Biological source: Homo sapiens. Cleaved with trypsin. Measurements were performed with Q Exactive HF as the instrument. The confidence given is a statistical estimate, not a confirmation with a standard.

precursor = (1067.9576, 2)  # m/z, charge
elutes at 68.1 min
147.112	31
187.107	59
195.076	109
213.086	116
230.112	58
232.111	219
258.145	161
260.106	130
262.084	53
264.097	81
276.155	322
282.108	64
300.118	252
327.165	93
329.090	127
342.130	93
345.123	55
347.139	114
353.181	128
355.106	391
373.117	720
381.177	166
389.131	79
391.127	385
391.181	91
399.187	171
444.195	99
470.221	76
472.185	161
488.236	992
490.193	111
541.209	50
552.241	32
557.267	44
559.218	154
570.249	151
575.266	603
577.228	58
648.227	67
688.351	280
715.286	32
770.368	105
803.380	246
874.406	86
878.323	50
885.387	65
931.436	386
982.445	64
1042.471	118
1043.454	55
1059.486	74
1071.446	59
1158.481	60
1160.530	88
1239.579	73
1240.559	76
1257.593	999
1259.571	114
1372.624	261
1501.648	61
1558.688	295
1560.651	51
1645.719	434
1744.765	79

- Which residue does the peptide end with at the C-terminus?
  That is lysine (K).

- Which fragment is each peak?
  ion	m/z
y1 +K	147.112
y2 +E	276.155
y3 +D	391.181
y4 +P	488.236
y5 +S	575.266
y6 +L	688.351
y7 +D	803.380
y8 +A	874.406
y9 +G	931.436
y10 +Q	1059.486
y11 +T	1160.530
y12 +P	1257.593
y13 +D	1372.624
y14 +E	1501.648
y15 +G	1558.688
y16 +S	1645.719
b3 +ETC(cam)	391.127
b4 +V	490.193
b5 +S	577.228
b8 +GED	878.323
b15	1560.651
y2-18	258.145
y4-18	470.221
y10-17	1042.471
y12-18	1239.579
y12-17	1240.559
b2-18	213.086
b3-18	373.117
b4-18	472.185
b5-18	559.218
internal VS	187.107
internal TQ	230.112
internal C(cam)V-28	232.111
internal C(cam)V	260.106
internal TC(cam)	262.084
internal SPD-18	282.108
internal SPD	300.118
internal PTQ	327.165
internal EDP	342.130
internal C(cam)VS	347.139
internal SGED	389.131
internal PTQGAD	570.249

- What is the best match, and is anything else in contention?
  ETC(cam)VSGEDPTQGADLSPDEK
Confidence: confident, 99%

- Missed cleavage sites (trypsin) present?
  Zero.

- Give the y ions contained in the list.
  y1, y2, y3, y4, y5, y6, y7, y8, y9, y10, y11, y12, y13, y14, y15 and y16.

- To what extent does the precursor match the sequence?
  Computed m/z 1067.9577, giving -0.1 ppm error.

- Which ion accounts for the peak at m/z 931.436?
  That's y9 at m/z 931.436, in other words the last 9 residues (GADLSPDEK), charge 1+.